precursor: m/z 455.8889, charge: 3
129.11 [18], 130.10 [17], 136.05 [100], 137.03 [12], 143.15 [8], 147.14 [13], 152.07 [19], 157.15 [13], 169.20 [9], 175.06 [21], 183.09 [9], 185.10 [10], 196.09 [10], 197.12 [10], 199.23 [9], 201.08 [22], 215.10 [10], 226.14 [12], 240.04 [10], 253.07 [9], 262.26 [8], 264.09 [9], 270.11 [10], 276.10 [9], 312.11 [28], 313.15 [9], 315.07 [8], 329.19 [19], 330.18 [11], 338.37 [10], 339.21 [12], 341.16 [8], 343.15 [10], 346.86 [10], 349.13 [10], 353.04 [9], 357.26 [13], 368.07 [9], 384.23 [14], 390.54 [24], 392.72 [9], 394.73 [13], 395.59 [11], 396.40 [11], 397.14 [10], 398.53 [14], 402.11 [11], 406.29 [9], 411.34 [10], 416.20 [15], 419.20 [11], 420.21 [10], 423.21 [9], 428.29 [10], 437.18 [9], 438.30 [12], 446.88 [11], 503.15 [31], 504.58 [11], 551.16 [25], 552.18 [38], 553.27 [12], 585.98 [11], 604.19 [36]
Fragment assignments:
- y1, 175.06
- y3, 329.19
- y4, 416.20
- y5, 503.15
- y6, 604.19
- b2, 270.11
- b2++, 136.05
- b3, 437.18
- b4, 552.18
- y2-NH3, 215.10
- b3-H3PO4, 339.21
- a1, 129.11
- b4 isotope, 553.27
Assignment: RIS[+79.9663]DPLTSSPGR
Confidence in the match: confident, 98%
Modified residues: phosphorylation on S3; Molecular formula: C53H93N18O22P; Mass error: -0.1 ppm; Matched intensity: 35%; Backbone bonds with an ion: 8 of 11; Protein match: DNA replication licensing factor MCM2 (Mcm2, P97310); Order not fixed by the main ion series: R1-I2, P5-L6, P10-G11

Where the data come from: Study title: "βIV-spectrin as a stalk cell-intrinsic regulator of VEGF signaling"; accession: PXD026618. Sample from Mus musculus. Recorded for this sample: material: endothelial cells; extract: phosphopeptide enrichment, TiO2. Recorded on Orbitrap Fusion Lumos. Low-resolution MS/MS; allow 0.5 m/z on fragment masses.